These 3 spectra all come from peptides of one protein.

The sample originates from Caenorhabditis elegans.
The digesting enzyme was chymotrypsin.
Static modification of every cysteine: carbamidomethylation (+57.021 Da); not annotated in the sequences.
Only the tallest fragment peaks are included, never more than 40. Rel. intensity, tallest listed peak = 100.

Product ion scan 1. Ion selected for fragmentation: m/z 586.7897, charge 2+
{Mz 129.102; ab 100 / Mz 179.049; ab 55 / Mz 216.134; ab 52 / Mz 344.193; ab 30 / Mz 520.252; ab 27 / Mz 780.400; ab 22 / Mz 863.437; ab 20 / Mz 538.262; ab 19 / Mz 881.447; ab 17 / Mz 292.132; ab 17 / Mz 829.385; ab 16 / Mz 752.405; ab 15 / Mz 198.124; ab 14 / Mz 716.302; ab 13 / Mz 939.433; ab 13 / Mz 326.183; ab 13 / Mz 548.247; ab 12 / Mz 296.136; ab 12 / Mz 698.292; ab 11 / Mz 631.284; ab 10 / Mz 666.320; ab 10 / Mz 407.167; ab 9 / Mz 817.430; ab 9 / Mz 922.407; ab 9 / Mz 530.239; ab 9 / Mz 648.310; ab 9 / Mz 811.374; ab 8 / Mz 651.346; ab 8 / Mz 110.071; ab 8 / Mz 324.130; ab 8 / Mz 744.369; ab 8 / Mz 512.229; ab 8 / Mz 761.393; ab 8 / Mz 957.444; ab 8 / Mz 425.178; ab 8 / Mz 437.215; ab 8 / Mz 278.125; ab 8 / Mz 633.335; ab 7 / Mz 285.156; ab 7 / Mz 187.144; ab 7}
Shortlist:
1. SKQIEGHTIC	99%
Fragment matches: y1 (179.049) | b2 (216.134) | b3 (344.193) | b7 (780.400) | b8-H2O (863.437) | b8 (881.447) | y2 (292.132) | y7 (829.385) | a7 (752.405) | b2-H2O (198.124) | y6 (716.302) | y8-H2O (939.433) | b3-H2O (326.183) | int. GHT (296.136) | y6-H2O (698.292) | y4 (530.239) | y7-H2O (811.374) | H immonium (110.071) | int. EGH (324.130) | y4-H2O (512.229) | y8 (957.444) | int. EGHT (425.178) | int. IEGH (437.215) | int. GHT-H2O (278.125)

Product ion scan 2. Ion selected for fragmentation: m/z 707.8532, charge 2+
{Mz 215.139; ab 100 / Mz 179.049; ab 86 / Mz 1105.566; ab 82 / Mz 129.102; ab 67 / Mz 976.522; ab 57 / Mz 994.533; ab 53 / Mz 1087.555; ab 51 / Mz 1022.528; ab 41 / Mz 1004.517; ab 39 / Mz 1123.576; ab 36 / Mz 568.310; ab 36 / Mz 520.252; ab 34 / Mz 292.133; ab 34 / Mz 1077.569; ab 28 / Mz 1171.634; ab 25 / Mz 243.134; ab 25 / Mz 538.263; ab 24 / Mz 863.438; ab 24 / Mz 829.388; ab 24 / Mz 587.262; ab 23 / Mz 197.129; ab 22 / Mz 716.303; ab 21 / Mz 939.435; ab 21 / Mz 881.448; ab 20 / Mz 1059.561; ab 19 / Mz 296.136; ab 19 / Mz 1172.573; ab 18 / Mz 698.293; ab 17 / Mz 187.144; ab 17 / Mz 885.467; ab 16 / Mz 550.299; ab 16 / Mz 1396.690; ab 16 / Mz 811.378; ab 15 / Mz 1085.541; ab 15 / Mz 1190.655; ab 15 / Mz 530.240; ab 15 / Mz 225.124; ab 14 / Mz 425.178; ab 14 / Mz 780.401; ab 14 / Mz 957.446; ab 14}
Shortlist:
1. ELSKQIEGHTIC	99%
Fragment matches: a2 (215.139) | y1 (179.049) | b10-H2O (1105.566) | a9 (994.533) | b9 (1022.528) | b9-H2O (1004.517) | b10 (1123.576) | b5-H2O (568.310) | y2 (292.133) | b2 (243.134) | y7 (829.388) | y5 (587.262) | y6 (716.303) | y8-H2O (939.435) | int. GHT (296.136) | y10 (1172.573) | y6-H2O (698.293) | b8 (885.467) | y7-H2O (811.378) | y9 (1085.541) | y4 (530.240) | b2-H2O (225.124) | int. EGHT (425.178) | y8 (957.446)

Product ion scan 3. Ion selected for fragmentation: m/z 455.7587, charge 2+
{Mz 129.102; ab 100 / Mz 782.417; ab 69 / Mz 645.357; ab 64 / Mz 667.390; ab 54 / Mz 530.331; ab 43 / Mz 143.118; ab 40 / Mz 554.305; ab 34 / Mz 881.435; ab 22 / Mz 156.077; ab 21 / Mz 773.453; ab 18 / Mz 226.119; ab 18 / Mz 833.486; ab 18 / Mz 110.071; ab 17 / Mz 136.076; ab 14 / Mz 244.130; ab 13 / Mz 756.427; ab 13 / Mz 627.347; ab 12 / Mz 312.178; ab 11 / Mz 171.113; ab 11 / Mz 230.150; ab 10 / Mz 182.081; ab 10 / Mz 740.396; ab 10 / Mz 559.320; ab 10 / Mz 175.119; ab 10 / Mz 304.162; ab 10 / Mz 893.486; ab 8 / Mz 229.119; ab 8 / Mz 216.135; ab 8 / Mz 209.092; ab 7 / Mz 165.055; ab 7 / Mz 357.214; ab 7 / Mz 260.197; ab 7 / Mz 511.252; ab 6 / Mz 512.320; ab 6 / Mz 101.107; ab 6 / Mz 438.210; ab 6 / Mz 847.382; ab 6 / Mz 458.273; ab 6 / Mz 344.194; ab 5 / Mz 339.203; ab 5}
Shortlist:
1. KDLIERH	99%
Fragment matches: y6 (782.417) | y5 (667.390) | y4 (554.305) | y1 (156.077) | b2-H2O (226.119) | H immonium (110.071) | b2 (244.130) | y2 (312.178) | a2 (216.135) | b3 (357.214) | int. LIER (512.320) | a1 (101.107) | b3-H2O (339.203)

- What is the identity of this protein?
  NADH dehydrogenase [ubiquinone] flavoprotein 1, mitochondrial (nuo-1, Q17880).

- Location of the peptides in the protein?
  KDLIERH (308-314), ELSKQIEGHTIC (425-436), SKQIEGHTIC (427-436).

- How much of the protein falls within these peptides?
  19 of 479 residues, which is 4%.